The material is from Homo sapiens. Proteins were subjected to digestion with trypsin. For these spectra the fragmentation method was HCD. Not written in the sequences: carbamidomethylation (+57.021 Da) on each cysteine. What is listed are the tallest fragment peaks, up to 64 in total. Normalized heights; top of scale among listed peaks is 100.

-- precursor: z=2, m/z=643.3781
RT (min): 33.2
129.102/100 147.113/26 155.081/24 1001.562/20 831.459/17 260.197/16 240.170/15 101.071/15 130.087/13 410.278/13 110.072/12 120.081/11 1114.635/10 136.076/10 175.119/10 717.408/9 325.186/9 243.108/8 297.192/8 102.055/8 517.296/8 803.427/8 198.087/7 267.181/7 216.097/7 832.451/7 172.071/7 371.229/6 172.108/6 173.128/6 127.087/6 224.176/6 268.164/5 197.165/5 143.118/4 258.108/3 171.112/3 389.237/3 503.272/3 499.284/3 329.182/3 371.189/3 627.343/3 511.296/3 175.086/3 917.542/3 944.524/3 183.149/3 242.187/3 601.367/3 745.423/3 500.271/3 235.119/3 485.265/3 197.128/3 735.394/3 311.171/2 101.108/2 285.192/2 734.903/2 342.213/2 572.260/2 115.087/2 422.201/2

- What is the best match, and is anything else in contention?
  - [Carbamyl]-KLGINSLQELK: high, 99%

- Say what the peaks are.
  imm. Q = 101.071, imm. K = 101.108, imm. E = 102.055, y1-H2O = 129.102, y1-NH3 = 130.087, y1 = 147.113, b1 = 172.108, y2-H2O = 242.187, y2 = 260.197, b2-H2O = 267.181, b2-NH3 = 268.164, b2 = 285.192, internal SLQ-H2O = 311.171, b3-NH3 = 325.186, internal SLQ = 329.182, b3 = 342.213, internal LQE = 371.189, y3-H2O = 371.229, y3 = 389.237, y4-H2O = 499.284, y4-NH3 = 500.271, y4 = 517.296, y6 = 717.408, y7 = 831.459, y8 = 944.524, y9 = 1001.562, y10 = 1114.635

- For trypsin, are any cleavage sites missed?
  1 left uncut: after K1.

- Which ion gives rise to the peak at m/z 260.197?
  Ion y2 is the peak at m/z 260.197: the last 2 residues (LK), charge 1+.

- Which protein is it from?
  Tumor protein D52 (TPD52, P55327), residues 110 to 120.